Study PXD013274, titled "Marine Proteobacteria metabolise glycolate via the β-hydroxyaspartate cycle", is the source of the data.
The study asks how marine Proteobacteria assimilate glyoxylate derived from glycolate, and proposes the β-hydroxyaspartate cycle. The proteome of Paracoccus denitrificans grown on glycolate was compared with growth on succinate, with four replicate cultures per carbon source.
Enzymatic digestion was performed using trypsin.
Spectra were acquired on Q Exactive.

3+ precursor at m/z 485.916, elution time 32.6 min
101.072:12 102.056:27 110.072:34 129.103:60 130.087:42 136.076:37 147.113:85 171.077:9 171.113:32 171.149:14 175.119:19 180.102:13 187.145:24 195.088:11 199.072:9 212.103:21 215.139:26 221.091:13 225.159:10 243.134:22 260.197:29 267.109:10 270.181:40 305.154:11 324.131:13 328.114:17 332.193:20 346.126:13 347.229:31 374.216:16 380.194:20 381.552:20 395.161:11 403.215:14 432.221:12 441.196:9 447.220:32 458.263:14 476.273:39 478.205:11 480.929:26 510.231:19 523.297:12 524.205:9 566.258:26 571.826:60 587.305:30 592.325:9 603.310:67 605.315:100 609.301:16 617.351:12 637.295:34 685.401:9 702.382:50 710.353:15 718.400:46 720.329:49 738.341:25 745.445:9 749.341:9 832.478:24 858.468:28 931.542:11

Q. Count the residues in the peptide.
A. Its length is 13 residues.

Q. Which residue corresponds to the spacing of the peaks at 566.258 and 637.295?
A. Spacing 71.037 -> alanine (A), residue mass 71.037.

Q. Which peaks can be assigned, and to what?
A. 102.056 [immonium E], 110.072 [immonium H], 129.103 [y1-H2O], 130.087 [y1-NH3], 147.113 [y1], 195.088 [internal HG], 215.139 [a2], 243.134 [b2], 260.197 [y2], 267.109 [internal EH], 324.131 [internal EHG], 328.114 [internal EES-H2O], 346.126 [internal EES], 347.229 [y3], 380.194 [b3], 458.263 [y4-H2O], 476.273 [y4], 566.258 [b5], 587.305 [y5-H2O], 605.315 [y5], 609.301 [a6], 637.295 [b6], 710.353 [a7], 718.400 [y6], 720.329 [b7-H2O], 738.341 [b7]

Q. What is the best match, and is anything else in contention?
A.
* LEHGEATLEESIK - 0.99